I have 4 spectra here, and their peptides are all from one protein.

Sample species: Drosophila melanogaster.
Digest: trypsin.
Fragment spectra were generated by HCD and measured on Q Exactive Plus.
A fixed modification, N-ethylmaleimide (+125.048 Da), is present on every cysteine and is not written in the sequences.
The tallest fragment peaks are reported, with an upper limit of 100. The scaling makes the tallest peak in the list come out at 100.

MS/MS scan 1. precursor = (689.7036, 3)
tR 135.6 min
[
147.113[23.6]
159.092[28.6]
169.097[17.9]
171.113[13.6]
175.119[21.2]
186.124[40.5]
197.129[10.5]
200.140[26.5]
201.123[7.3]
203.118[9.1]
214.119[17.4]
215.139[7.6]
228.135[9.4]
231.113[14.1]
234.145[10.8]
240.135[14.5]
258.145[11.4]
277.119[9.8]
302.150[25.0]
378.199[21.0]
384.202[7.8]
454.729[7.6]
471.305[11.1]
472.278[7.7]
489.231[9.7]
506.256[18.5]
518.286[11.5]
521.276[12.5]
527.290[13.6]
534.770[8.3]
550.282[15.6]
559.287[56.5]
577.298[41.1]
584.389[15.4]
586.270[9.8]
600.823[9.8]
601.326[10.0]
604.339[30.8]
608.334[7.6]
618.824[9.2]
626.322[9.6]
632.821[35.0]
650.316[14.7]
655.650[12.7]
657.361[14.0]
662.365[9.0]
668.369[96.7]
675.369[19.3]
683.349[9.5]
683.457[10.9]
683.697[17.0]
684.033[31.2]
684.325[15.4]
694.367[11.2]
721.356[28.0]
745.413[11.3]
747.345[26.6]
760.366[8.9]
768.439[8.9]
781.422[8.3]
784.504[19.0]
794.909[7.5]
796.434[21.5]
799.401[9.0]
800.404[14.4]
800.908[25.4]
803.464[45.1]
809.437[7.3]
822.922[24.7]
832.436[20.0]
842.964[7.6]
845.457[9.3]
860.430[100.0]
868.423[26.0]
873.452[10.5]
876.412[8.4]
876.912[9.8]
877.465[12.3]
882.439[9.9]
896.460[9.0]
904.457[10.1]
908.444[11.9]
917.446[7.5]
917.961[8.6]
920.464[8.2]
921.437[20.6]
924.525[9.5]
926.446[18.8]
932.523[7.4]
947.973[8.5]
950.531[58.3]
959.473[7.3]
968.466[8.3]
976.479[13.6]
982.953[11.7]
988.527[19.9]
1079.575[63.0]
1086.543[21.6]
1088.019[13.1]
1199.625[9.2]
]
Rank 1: RGM[Oxidation]TVEGLKEFIIAQGSSK, 0.99
Matched peaks:
  147.113 y1
  234.145 y2
  378.199 y4
  489.231 y5-NH3
  506.256 y5
  550.282 b10-H2O²⁺
  559.287 b10²⁺
  577.298 y6
  604.339 y11²⁺
  626.322 b6-CH4SO
  632.821 b11²⁺
  668.369 prec-CH4SO³⁺
  683.349 b7-CH4SO
  683.697 prec-H2O³⁺
  684.033 prec-NH3³⁺
  747.345 b7
  781.422 b14²⁺
  796.434 b8-CH4SO
  803.464 y8
  832.436 a8
  845.457 b15²⁺
  860.430 b8
  924.525 b9-CH4SO
  932.523 y9-H2O
  950.531 y9
  988.527 b9
  1079.575 y10

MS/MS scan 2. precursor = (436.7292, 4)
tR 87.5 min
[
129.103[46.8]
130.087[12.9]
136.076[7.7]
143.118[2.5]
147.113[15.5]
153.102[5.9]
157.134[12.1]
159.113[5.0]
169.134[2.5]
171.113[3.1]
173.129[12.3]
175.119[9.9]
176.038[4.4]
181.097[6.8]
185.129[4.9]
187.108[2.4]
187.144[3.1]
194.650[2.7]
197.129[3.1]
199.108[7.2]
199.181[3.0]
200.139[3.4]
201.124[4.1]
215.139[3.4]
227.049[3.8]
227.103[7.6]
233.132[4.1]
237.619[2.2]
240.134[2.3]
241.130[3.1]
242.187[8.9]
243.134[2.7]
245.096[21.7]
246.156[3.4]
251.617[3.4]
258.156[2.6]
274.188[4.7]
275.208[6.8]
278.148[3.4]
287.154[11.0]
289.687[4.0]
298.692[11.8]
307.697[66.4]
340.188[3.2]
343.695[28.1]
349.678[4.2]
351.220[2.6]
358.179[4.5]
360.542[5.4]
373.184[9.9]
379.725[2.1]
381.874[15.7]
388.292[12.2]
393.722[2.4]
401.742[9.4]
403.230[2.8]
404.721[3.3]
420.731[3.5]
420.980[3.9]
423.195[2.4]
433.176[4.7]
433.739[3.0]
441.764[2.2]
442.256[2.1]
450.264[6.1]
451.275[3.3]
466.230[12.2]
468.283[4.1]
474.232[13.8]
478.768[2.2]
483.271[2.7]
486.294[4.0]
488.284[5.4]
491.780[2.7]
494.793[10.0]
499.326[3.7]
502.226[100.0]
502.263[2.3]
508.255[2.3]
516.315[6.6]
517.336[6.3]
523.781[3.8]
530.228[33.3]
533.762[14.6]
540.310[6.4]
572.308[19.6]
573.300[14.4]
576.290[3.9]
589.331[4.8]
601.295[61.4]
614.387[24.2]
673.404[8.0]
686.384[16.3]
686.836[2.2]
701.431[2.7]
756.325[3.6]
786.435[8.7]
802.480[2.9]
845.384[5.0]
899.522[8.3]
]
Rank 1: TRDEVPM[Oxidation]LGDPELKK, 0.99
Matched peaks:
  129.103 y1-H2O
  130.087 y1-NH3
  143.118 internal LG-CO
  147.113 y1
  169.134 internal VP-CO
  171.113 internal LG
  194.650 y3²⁺
  197.129 internal VP
  199.108 internal PE-CO
  215.139 internal EL-CO
  227.103 internal PE
  241.130 b2-NH3
  242.187 internal LK
  243.134 internal EL
  245.096 internal PM[Oxidation]
  251.617 b4²⁺
  258.156 b2
  275.208 y2
  298.692 y5-H2O²⁺
  307.697 y5²⁺
  340.188 internal PEL
  349.678 b6²⁺
  358.179 internal PM[Oxidation]L
  373.184 b3
  381.874 y10³⁺
  388.292 y3
  393.722 y7²⁺
  420.731 prec-CH4SO⁴⁺
  420.980 prec-CH4SO⁴⁺ 13C
  423.195 b7²⁺
  433.176 internal M[Oxidation]LGD
  450.264 y8²⁺
  468.283 internal PELK
  474.232 a4
  491.780 y9-CH4SO²⁺
  499.326 y4-H2O
  502.226 b4
  517.336 y4
  523.781 y9²⁺
  530.228 internal PM[Oxidation]LGD
  540.310 y10-CH4SO²⁺
  572.308 y10²⁺
  573.300 a5
  601.295 b5
  614.387 y5
  786.435 y7
  845.384 b7
  899.522 y8

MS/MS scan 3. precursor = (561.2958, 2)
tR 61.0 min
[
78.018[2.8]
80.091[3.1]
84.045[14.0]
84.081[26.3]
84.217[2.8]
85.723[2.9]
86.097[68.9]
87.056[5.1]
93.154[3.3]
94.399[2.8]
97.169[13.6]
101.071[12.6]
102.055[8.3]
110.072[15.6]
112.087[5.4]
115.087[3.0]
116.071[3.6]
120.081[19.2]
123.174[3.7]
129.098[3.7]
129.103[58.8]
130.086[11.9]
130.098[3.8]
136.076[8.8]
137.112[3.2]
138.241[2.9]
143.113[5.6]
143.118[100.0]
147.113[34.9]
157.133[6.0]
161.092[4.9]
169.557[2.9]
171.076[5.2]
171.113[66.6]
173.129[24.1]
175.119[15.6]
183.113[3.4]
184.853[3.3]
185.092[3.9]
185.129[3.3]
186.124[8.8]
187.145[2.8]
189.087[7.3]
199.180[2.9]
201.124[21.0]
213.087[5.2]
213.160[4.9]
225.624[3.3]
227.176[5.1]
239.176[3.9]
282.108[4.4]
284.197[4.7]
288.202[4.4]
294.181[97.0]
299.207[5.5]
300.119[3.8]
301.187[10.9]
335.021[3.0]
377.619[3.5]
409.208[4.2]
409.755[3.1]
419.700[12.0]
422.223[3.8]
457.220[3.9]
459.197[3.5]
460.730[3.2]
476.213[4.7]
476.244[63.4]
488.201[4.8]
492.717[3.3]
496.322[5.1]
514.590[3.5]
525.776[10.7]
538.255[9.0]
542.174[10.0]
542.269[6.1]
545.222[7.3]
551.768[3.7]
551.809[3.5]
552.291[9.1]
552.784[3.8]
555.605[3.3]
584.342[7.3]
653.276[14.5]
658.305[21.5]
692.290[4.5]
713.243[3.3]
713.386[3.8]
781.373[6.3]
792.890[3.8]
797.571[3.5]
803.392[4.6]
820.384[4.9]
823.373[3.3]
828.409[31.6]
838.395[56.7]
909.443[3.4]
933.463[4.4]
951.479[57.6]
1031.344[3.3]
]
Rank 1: AVLGKDEDFK, 0.99
Matched peaks:
  84.045 immonium E-H2O
  84.081 immonium K-NH3
  86.097 immonium L/I
  102.055 immonium E
  120.081 immonium F
  129.103 y1-H2O
  130.086 y1-NH3
  143.118 a2
  147.113 y1
  171.113 b2
  186.124 internal GK
  213.160 internal VL
  284.197 b3
  294.181 y2
  299.207 internal LGK
  409.208 y3
  419.700 y7²⁺
  476.244 y8²⁺
  488.201 internal KDED
  525.776 y9²⁺
  538.255 y4
  552.291 prec-H2O²⁺
  552.784 prec-NH3²⁺
  584.342 b6
  653.276 y5
  713.386 b7
  781.373 y6
  820.384 y7-H2O
  828.409 b8
  838.395 y7
  933.463 y8-H2O
  951.479 y8

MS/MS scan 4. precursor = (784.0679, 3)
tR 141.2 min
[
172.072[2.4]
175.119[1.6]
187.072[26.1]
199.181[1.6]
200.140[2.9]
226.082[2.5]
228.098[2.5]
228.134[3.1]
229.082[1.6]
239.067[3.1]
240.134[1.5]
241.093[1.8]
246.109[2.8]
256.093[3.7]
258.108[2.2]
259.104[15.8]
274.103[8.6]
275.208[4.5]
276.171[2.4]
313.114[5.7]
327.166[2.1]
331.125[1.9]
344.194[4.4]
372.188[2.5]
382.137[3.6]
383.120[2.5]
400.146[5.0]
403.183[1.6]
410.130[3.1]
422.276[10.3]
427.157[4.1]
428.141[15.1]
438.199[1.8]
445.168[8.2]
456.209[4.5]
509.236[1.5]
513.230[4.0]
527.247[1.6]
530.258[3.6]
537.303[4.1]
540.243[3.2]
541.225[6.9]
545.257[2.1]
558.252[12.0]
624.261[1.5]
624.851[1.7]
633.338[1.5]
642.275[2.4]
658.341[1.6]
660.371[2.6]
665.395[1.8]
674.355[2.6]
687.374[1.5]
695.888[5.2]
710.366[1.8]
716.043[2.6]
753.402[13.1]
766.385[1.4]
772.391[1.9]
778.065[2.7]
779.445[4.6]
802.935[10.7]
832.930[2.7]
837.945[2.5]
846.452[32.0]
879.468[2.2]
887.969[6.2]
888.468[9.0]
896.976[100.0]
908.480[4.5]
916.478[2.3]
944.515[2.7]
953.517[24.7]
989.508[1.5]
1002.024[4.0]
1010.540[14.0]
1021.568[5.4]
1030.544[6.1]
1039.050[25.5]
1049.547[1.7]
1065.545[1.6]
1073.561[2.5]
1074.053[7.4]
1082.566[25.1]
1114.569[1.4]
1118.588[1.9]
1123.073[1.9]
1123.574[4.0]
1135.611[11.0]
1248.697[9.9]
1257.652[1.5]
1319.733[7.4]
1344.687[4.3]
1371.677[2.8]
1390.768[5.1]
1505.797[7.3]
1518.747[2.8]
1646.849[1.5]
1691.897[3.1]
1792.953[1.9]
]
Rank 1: DASGNITSVDAALNLENKDFKK, 0.99
Matched peaks:
  172.072 internal GN
  187.072 b2
  200.140 internal NI-CO
  228.134 internal NI
  241.093 internal SGN-H2O
  246.109 a3
  256.093 b3-H2O
  258.108 internal DAA
  259.104 internal SGN
  274.103 b3
  275.208 y2
  276.171 internal FK
  313.114 b4-H2O
  331.125 b4
  372.188 internal ENK
  403.183 internal TSVD
  422.276 y3
  427.157 b5-H2O
  428.141 b5-NH3
  445.168 b5
  530.258 a6
  537.303 y4
  540.243 b6-H2O
  541.225 b6-NH3
  558.252 b6
  624.851 y10²⁺
  642.275 b7-NH3
  660.371 y11²⁺
  665.395 y5
  687.374 y12-NH3²⁺
  695.888 y12²⁺
  753.402 y13²⁺
  778.065 prec-H2O³⁺
  779.445 y6
  802.935 y14²⁺
  837.945 y15-NH3²⁺
  846.452 y15²⁺
  887.969 y16-H2O²⁺
  888.468 y16-NH3²⁺
  896.976 y16²⁺
  908.480 y7
  944.515 y17-H2O²⁺
  953.517 y17²⁺
  1002.024 y18-NH3²⁺
  1010.540 y18²⁺
  1021.568 y8
  1030.544 y19-NH3²⁺
  1039.050 y19²⁺
  1073.561 y20-H2O²⁺
  1074.053 y20-NH3²⁺
  1082.566 y20²⁺
  1118.588 y9-NH3
  1135.611 y9
  1248.697 y10
  1319.733 y11
  1390.768 y12
  1505.797 y13
  1691.897 y15
  1792.953 y16

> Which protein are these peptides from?
Bifunctional glutamate/proline--tRNA ligase (GluProRS, P28668).